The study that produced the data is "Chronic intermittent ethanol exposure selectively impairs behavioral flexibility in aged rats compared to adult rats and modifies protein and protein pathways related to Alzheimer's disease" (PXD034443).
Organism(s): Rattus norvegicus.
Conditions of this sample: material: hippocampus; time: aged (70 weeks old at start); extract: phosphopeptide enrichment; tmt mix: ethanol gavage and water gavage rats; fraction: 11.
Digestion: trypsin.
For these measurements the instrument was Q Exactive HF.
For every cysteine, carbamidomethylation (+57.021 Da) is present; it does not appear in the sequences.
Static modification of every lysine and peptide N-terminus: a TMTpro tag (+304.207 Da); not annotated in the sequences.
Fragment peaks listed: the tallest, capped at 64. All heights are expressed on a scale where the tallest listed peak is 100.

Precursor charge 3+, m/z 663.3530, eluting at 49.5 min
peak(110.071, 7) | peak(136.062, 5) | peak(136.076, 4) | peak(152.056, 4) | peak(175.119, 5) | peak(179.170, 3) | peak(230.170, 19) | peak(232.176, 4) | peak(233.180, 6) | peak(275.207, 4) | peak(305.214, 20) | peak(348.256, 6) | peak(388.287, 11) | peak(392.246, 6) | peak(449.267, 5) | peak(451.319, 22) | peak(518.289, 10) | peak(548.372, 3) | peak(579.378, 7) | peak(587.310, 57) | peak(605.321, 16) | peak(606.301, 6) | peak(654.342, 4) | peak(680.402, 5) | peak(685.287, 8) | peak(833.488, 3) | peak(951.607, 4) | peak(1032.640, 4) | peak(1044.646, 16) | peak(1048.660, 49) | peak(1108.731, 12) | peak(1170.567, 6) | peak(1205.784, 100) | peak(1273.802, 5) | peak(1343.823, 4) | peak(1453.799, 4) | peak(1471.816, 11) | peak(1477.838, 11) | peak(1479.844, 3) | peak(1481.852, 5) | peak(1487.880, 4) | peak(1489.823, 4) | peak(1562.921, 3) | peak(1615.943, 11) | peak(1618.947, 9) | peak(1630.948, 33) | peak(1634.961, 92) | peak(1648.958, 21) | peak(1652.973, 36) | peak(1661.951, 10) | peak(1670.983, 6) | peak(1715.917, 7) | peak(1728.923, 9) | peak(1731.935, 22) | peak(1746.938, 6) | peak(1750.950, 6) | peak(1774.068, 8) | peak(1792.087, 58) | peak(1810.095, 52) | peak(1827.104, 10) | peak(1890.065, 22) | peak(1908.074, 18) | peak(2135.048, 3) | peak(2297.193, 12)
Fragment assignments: 305.214: tag ion, 392.246: b1, 449.267: b2, 451.319: y1, 518.289: b3-H3PO4, 579.378: y2, 685.287: b4-H3PO4, 1108.731: y4, 1205.784: y5
Proposed peptide: SGS[+79.9663]S[+79.9663]PPKQK
Match confidence: near certain
PTMs: phosphorylation on S3 and phosphorylation on S4; Calculated mass: 1987.0362 Da; Precursor error: +0.5 ppm; Bond coverage: 6 of 8; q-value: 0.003; Source protein: Serine/arginine repetitive matrix 2 (Srrm2, A0A8I6A2Y2); Taxon: Rattus norvegicus; Order not fixed by the main ion series: P6-K7